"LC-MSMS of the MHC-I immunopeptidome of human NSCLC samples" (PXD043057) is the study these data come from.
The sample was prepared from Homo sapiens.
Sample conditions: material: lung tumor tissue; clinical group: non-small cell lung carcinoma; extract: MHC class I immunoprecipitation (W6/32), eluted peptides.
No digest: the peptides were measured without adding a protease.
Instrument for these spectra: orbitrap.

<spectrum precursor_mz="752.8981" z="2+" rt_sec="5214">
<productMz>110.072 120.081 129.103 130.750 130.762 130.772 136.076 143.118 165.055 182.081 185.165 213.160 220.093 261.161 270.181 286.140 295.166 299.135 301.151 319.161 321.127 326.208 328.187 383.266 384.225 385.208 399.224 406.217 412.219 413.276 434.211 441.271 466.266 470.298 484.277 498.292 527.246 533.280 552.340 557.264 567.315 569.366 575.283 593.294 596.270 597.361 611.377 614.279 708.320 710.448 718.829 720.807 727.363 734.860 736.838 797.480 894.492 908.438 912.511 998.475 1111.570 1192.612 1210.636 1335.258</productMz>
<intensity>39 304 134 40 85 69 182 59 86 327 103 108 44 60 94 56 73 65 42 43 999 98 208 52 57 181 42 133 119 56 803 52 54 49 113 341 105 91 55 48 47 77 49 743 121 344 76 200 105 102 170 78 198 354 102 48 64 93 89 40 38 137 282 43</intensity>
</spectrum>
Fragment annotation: 136.076 = immonium Y, 182.081 = y1+, 185.165 = a2+, 213.160 = b2+, 270.181 = int. LGV, 286.140 = int. DLG, 295.166 = y2+, 299.135 = int. PGSG, 328.187 = b3+, 383.266 = int. LGVL, 385.208 = int. VDLG, 412.219 = int. PGSGL, 413.276 = a4+, 441.271 = b4+, 470.298 = a5+, 498.292 = b5+, 569.366 = a6+, 575.283 = y6-H2O+, 593.294 = y6+, 597.361 = b6+, 708.320 = y7+, 710.448 = b7+, 797.480 = b8+, 894.492 = b9-H2O+, 908.438 = y9+, 912.511 = b9+, 1192.612 = b13-H2O+, 1210.636 = b13+
Sequence: LVDLGVLSDPGSGLY (0.99)
Explained intensity: 45% | Cleavages seen: 10 of 14 | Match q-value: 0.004 | From protein: Dexamethasone-induced protein (DEXI, O95424) | Protein's organism: Homo sapiens | Precursor neutral mass: 1503.782 Da | Order taken from the database: L1-V2, P10-G13